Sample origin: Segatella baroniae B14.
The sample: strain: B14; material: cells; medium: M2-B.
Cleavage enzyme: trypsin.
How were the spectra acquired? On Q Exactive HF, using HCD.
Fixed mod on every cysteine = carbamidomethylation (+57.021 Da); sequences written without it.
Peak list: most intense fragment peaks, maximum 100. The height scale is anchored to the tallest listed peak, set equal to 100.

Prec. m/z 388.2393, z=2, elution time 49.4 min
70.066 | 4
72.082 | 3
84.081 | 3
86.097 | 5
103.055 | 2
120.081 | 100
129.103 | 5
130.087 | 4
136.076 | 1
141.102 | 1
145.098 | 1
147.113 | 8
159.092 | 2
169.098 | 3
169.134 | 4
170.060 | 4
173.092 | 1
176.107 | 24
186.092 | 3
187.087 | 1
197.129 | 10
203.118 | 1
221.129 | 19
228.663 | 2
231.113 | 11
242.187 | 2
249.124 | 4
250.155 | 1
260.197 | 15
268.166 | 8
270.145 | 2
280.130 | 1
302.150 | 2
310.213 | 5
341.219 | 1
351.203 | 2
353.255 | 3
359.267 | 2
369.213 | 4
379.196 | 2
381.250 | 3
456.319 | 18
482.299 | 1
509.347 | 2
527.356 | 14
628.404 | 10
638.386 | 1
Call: FTAPVIK, 0.99
Error: +0.1 ppm; Protein: Putative TonB protein (PBR_1105, D8E015); Protein's organism: Segatella baroniae; Stretches of unproven order: none
What each peak is: immonium P (70.066) | immonium V (72.082) | immonium K-NH3 (84.081) | immonium L/I (86.097) | immonium F (120.081) | y1-H2O (129.103) | y1-NH3 (130.087) | int(AP-CO) (141.102) | int(TA-CO) (145.098) | y1 (147.113) | int(AP) (169.098) | int(PV-CO) (169.134) | int(TA) (173.092) | int(PV) (197.129) | a2 (221.129) | y4(2+) (228.663) | b2-H2O (231.113) | y2-H2O (242.187) | b2 (249.124) | y2 (260.197) | int(APV) (268.166) | int(TAP) (270.145) | b3-H2O (302.150) | int(PVI) (310.213) | y3 (359.267) | int(TAPV) (369.213) | int(APVI) (381.250) | y4 (456.319) | y5 (527.356) | y6 (628.404)